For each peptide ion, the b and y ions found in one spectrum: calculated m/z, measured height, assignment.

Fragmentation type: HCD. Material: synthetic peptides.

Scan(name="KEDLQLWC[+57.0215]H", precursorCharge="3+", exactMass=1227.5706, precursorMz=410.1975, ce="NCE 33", mass_to_charge=np.array([156.077,187.090,258.145,308.139,316.107,373.172,486.256,502.187,614.314,615.271]), relInt=np.array([100.0,3.0,7.0,1.0,27.0,20.0,14.0,14.0,3.0,5.0]), ann=["y1","b3^2+","b2","y4^2+","y2","b3","b4","y3","b5","y4"])

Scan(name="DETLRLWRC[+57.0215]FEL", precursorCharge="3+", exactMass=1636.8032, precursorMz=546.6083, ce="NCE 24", mass_to_charge=np.array([132.102,245.077,261.145,308.158,346.124,535.791,590.308,615.806,646.850,689.340,697.374,724.345,753.862,761.895]), relInt=np.array([31.0,26.0,1.0,1.0,2.0,3.0,4.0,1.0,13.0,15.0,100.0,2.0,75.0,2.0]), ann=["y1","b2","y2","b5^2+","b3","b8^2+","y8^2+","b9^2+","y9^2+","b10^2+","y10^2+","y5","b11^2+","y11^2+"])

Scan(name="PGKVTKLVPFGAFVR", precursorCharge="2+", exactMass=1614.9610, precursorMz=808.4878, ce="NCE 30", mass_to_charge=np.array([155.081,175.119,283.176,382.245,421.256,483.293,549.314,611.388,617.869,667.403,671.898,696.383,724.472,731.451,759.961,793.436,823.540,892.504,1005.588,1133.683,1234.731,1333.799,1441.857,1518.916]), relInt=np.array([2.0,10.0,38.0,49.0,2.0,16.0,2.0,17.0,2.0,2.0,1.0,1.0,22.0,9.0,10.0,100.0,36.0,46.0,55.0,26.0,50.0,15.0,2.0,1.0]), ann=["b2","y1","b3","b4","y3","b5","y5","b6","y11^2+","y12^2+","b13^2+","y6","b7","y13^2+","y14^2+","y7","b8","y8","y9","y10","y11","y12","b14","y14"])

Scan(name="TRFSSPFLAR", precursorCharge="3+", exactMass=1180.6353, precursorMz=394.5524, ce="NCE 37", mass_to_charge=np.array([175.119,180.124,246.156,258.156,302.184,359.240,405.224,492.257,506.309,579.289,603.361,690.393,823.410]), relInt=np.array([78.0,1.0,43.0,29.0,6.0,100.0,11.0,21.0,92.0,72.0,30.0,1.0,3.0]), ann=["y1","y3^2+","y2","b2","y5^2+","y3","b3","b4","y4","b5","y5","y6","b7"])

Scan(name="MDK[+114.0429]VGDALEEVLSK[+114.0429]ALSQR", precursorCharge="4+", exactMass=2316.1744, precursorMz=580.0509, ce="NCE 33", mass_to_charge=np.array([175.119,247.075,303.178,390.210,408.738,416.187,452.254,489.213,496.279,503.294,508.796,537.250,558.330,574.331,588.281,601.772,622.852,645.302,687.373,743.915,760.329,816.469,831.367,865.458,903.501,944.451,1016.585,1073.493,1115.653,1202.536,1244.696]), relInt=np.array([15.0,12.0,15.0,100.0,15.0,9.0,36.0,13.0,5.0,71.0,32.0,4.0,15.0,98.0,14.0,6.0,14.0,5.0,28.0,8.0,9.0,29.0,63.0,6.0,88.0,14.0,48.0,6.0,12.0,7.0,4.0]), ann=["y1","b2","y2","y3","y6^2+","b7^2+","y7^2+","b3","y12^3+","y4","y8^2+","b9^2+","y9^2+","y5","b4","b10^2+","y10^2+","b5","y11^2+","y12^2+","b6","y6","b7","y15^2+","y7","b8","y8","b9","y9","b10","y10"])